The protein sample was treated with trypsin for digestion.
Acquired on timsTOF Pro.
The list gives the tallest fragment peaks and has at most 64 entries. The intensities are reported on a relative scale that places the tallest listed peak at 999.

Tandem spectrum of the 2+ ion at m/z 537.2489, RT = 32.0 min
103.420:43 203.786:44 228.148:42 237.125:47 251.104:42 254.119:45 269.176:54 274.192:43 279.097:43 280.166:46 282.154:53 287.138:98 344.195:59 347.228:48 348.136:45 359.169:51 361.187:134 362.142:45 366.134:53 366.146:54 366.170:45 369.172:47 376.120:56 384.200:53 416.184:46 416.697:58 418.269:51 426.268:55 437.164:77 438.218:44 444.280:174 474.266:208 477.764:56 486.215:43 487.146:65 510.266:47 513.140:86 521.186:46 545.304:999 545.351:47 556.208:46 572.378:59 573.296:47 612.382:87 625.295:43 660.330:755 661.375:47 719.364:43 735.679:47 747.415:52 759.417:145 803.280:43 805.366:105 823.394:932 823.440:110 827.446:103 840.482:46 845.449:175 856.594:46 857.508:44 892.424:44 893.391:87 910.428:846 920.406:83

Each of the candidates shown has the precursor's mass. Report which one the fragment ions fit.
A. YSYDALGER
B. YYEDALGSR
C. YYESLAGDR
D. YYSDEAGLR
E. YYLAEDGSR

Best fit: A
The b and y ions that match come to 7 for A, 1 for B, 1 for C, 3 for D and 1 for E.

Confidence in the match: secure
Assignments:
251.104 b(2)
279.097 internal-YD
287.138 y(2)-NH3
361.187 y(3)
437.164 internal-SYDA
474.266 y(4)
545.304 y(5)
660.330 y(6)
823.394 y(7)
892.424 y(8)-H2O
893.391 y(8)-NH3
910.428 y(8)